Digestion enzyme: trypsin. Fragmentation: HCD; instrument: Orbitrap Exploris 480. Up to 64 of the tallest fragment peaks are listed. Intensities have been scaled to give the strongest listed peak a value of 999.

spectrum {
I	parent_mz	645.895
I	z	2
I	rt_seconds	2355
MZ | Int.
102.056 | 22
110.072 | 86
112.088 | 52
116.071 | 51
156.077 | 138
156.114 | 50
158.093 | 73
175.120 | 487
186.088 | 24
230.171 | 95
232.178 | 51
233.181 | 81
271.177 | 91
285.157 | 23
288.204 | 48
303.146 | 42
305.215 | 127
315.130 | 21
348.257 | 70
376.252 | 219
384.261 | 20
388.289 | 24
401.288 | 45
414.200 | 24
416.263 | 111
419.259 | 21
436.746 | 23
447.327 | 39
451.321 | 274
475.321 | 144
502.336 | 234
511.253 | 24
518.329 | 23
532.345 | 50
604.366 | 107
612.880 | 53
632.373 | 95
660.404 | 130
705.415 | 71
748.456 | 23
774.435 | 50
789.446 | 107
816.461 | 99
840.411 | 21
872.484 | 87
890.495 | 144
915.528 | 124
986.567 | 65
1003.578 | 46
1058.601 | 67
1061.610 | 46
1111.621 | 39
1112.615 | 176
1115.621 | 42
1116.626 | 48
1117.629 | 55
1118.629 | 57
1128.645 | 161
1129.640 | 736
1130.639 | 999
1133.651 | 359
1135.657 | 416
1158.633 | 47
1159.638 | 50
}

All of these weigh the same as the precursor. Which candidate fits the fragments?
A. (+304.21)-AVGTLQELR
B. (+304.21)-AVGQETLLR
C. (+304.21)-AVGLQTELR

The peptide is (+304.21)-AVGQETLLR (B). Tally of matched b and y ions: 8 for A, 13 for B and 8 for C.

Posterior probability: 99%
Explained peaks:
- imm(E), 102.056
- imm(R-NH3), 112.088
- y1-NH3, 158.093
- y1, 175.120
- y2-NH3, 271.177
- internal-VGQ, 285.157
- y2, 288.204
- whole tag, 305.215
- internal-GQE, 315.130
- a1, 348.257
- b1, 376.252
- y3-NH3, 384.261
- y3, 401.288
- internal-VGQE, 414.200
- a2, 447.327
- b2, 475.321
- y4, 502.336
- b3, 532.345
- b4, 660.404
- b5, 789.446
- y7, 816.461
- b6-H2O, 872.484
- b6, 890.495
- y8, 915.528
- b7, 1003.578